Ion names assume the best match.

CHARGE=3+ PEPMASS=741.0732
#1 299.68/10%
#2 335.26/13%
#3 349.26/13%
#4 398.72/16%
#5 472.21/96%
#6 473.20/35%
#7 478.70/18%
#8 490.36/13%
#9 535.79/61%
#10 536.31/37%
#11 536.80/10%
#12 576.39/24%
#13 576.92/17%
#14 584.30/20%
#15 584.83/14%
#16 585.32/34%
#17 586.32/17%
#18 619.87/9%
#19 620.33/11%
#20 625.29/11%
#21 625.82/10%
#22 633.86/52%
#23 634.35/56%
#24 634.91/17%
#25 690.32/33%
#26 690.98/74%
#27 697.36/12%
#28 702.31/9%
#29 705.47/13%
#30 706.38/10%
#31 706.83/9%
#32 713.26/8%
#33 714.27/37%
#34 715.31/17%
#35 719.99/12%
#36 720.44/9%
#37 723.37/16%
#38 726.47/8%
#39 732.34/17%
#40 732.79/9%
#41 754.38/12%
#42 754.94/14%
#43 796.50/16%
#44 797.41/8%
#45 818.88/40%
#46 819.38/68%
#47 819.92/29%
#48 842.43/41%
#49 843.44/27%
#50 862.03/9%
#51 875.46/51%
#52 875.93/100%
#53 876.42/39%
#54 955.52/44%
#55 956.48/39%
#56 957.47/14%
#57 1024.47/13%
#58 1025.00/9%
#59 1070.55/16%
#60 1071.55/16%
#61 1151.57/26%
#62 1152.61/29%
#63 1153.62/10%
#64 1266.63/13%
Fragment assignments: b3²⁺ (299.68); b4²⁺ (349.26); b5²⁺ (398.72); y4 (472.21); y4 13C (473.20); b6²⁺ or y8²⁺ (478.70); b7²⁺ (535.79); y10²⁺ (576.39); b8²⁺ (584.30); y5 (585.32); y5 13C (586.32); b9²⁺ (634.35); b10²⁺ (690.32); b4 (697.36); y12²⁺ (713.26); y6 (714.27); y6 13C (715.31); b5 (796.50); b5 13C (797.41); b12²⁺ (819.38); y7 (842.43); y7 13C (843.44); b13²⁺ (875.93); y8 (955.52); b16²⁺ (1024.47); b7 (1070.55); y10 (1151.57); b9 (1266.63)
Peptide candidates:
- [+304.2071]-HVGVVC[+57.0215]NPVLQELPAER | 0.99
Modified residues: a TMTpro tag on the N-terminus and carbamidomethylation on C6 | Chemical formula: C91[13C]7H162N26[15N]2O28S | Precursor mass error: -1.4 ppm | Share of listed intensity explained: 55% | Cleavages seen: 11 of 16 | Source protein: Peptide deformylase (def, A0A291QFZ6) | Protein positions: 109-125 | Measured neutral mass: 2220.198 Da | Order taken from the database: H1-G3, C6-N7, P14-E16

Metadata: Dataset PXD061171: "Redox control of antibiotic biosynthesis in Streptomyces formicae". Organism of origin: Streptomyces formicae. Conditions of this sample: material: whole-cell biomass; medium: SFM agar; time: 5 days growth. Protein digestion was performed with trypsin. The spectra come from Orbitrap Eclipse, and fragmentation was by CID. Low-resolution MS/MS; allow 0.5 m/z on fragment masses.